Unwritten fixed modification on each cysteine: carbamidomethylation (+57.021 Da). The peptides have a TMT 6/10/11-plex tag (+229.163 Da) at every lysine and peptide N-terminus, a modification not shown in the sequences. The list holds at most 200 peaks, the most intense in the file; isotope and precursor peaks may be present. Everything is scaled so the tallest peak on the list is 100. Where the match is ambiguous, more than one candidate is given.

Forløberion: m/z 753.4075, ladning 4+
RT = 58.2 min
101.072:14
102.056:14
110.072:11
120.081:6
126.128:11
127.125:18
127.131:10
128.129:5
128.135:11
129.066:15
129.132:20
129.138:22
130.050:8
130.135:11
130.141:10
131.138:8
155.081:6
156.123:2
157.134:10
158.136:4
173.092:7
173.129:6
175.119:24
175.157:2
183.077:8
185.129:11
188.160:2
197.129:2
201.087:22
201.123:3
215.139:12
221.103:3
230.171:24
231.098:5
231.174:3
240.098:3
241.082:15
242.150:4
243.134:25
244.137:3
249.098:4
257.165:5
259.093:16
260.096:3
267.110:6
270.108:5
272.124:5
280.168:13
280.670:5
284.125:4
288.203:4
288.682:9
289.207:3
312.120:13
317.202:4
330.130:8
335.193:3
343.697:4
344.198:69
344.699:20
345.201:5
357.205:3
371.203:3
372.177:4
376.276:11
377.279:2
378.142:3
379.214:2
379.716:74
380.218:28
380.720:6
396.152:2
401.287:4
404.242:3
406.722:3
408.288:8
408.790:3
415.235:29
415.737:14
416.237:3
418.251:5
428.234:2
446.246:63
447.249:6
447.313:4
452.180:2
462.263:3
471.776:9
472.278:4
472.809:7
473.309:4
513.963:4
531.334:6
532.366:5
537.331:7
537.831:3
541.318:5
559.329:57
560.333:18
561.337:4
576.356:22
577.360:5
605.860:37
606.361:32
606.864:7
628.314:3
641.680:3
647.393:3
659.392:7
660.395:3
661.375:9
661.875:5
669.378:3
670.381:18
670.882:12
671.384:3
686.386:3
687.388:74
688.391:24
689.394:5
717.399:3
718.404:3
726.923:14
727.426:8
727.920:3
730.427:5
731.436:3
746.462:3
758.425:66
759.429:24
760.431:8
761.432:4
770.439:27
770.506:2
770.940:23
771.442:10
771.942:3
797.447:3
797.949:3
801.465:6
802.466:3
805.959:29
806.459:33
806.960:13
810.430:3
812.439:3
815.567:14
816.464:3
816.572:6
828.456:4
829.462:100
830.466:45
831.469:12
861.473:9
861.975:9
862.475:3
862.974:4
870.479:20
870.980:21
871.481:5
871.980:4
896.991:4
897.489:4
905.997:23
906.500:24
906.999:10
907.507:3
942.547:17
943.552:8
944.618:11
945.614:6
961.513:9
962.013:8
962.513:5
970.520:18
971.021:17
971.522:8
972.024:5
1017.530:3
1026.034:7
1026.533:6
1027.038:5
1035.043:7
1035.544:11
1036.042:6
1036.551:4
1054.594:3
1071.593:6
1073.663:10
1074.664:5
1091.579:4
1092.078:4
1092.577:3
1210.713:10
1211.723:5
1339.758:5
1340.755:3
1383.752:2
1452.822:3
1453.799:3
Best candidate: SELQAALEEAEASLEHEEGKILR
How sure: 0.99
Modified residues: only the fixed ones; Molecular formula: C124[13C]8H218N32[15N]2O45; Calculated mass: 3009.6024 Da; Explained intensity: 78%; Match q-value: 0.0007; Protein: Myosin-1 (Myh1, Q5SX40); Position in protein: 1545-1567; Organism: Mus musculus; Precursor neutral mass: 3009.601 Da; Residues the ladder does not order: G19-K20
Annotation: 101.072 [imm(Q)] | 102.056 [imm(E)] | 110.072 [imm(H)] | 126.128 [reporter] | 127.125 [reporter] | 127.131 [reporter] | 128.129 [reporter] | 128.135 [reporter] | 129.132 [reporter] | 129.138 [reporter] | 130.135 [reporter] | 130.141 [reporter] | 131.138 [reporter] | 157.134 [internal AL-CO] | 173.092 [internal EA-CO] | 173.129 [internal SL-CO] | 175.119 [y1] | 183.077 [internal EA-H2O] | 185.129 [internal AL] | 201.087 [internal EA] | 201.123 [internal SL] | 215.139 [internal EL-CO] | 230.171 [whole tag] | 231.098 [internal EE-CO] | 231.174 [whole tag M+1] | 241.082 [internal EE-H2O] | 242.150 [internal LQ] | 243.134 [internal EL] | 244.137 [internal EL M+1] | 249.098 [internal EH-H2O] | 259.093 [internal EE] | 260.096 [internal EE M+1] | 267.110 [internal EH] | 272.124 [internal AEA] | 288.203 [y2] | 312.120 [internal EEA-H2O] | 317.202 [b1] | 330.130 [internal EEA] | 372.177 [internal LEE] | 378.142 [internal EHE-H2O] | 396.152 [internal EHE] | 401.287 [y3] | 404.242 [y8+++] | 408.288 [y5++] | 408.790 [y5++ M+1] | 418.251 [a2] | 428.234 [b2-H2O] | 446.246 [b2] | 447.249 [b2 M+1] | 472.809 [y6++] | 473.309 [y6++ M+1] | 513.963 [y11+++] | 531.334 [a3] | 537.331 [y7++] | 537.831 [y7++ M+1] | 541.318 [b3-H2O] | 559.329 [b3] | 560.333 [b3 M+1] | 561.337 [b3 M+2] | 605.860 [y8++] | 606.361 [y8++ M+1] | 606.864 [y8++ M+2] | 659.392 [a4] | 660.395 [a4 M+1] | 661.375 [y9-H2O++] | 661.875 [y9-H2O++ M+1] | 669.378 [b4-H2O] | 670.381 [y9++] | 670.882 [y9++ M+1] | 671.384 [y9++ M+2] | 687.388 [b4] | 688.391 [b4 M+1] | 689.394 [b4 M+2] | 726.923 [y10++] | 727.426 [y10++ M+1] | 730.427 [a5] | 731.436 [a5 M+1] | 758.425 [b5] | 759.429 [b5 M+1] | 760.431 [b5 M+2] | 761.432 [b5 M+3] | 770.439 [y11++] | 770.940 [y11++ M+1] | 771.442 [y11++ M+2] | 771.942 [y11++ M+3] | 797.447 [y12-NH3++] | 797.949 [y12-NH3++ M+1] | 801.465 [a6] | 802.466 [a6 M+1] | 805.959 [y12++] | 806.459 [y12++ M+1] | 806.960 [y12++ M+2] | 812.439 [b6-NH3] | 815.567 [y5] | 816.572 [y5 M+1] | 829.462 [b6] | 830.466 [b6 M+1] | 831.469 [b6 M+2] | 861.473 [y13-H2O++] | 861.975 [y13-H2O++ M+1] | 862.475 [y13-H2O++ M+2] | 862.974 [y13-H2O++ M+3] | 870.479 [y13++] | 870.980 [y13++ M+1] | 871.481 [y13++ M+2] | 871.980 [y13++ M+3] | 896.991 [y14-H2O++] | 897.489 [y14-H2O++ M+1] | 905.997 [y14++] | 906.500 [y14++ M+1] | 906.999 [y14++ M+2] | 907.507 [y14++ M+3] | 942.547 [b7] | 943.552 [b7 M+1] | 944.618 [y6] | 945.614 [y6 M+1] | 961.513 [y15-H2O++] | 962.013 [y15-H2O++ M+1] | 962.513 [y15-H2O++ M+2] | 970.520 [y15++] | 971.021 [y15++ M+1] | 971.522 [y15++ M+2] | 972.024 [y15++ M+3] | 1026.034 [y16-H2O++] | 1026.533 [y16-H2O++ M+1] | 1027.038 [y16-H2O++ M+2] | 1035.043 [y16++] | 1035.544 [y16++ M+1] | 1036.042 [y16++ M+2] | 1036.551 [y16++ M+3] | 1071.593 [b8] | 1073.663 [y7] | 1074.664 [y7 M+1] | 1091.579 [y17++] | 1092.078 [y17++ M+1] | 1092.577 [y17++ M+2] | 1210.713 [y8] | 1211.723 [y8 M+1] | 1339.758 [y9] | 1340.755 [y9 M+1]

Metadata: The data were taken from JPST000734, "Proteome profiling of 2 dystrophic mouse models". Sample species: Mus musculus. The sample: strain: C57BL/6 background; material: tibialis anterior muscle; health: mixed: healthy and Duchenne muscular dystrophy models; multiplexed genotypes: wild type, mdx, mdx52 (3 mice each); fraction: IEF fraction 41. Cleaved with trypsin. Tandem mass spectra were obtained on Q Exactive by means of HCD fragmentation.